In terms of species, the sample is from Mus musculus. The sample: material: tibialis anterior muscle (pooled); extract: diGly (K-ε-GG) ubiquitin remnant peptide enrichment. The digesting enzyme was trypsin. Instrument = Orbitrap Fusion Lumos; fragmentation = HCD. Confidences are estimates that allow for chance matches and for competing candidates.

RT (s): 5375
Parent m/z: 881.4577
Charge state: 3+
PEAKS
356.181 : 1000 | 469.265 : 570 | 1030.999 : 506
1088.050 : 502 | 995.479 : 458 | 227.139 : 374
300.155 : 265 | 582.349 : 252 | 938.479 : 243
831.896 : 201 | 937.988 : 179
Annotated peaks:
831.896 → y14 2+
937.988 → y16 2+ +IV
995.479 → y17 2+ +D
1030.999 → y18 2+ +A
227.139 → b2 +(+27.99)-VV
356.181 → b3 +E
469.265 → b4 +L
582.349 → b5 +L
300.155 → internal-LAD
Top candidate: (+27.99)-VVELLADIVQNSSLEDSQIEKER
Assignment confidence: uncertain
Other contenders: none found
Measured neutral mass: 2641.351 Da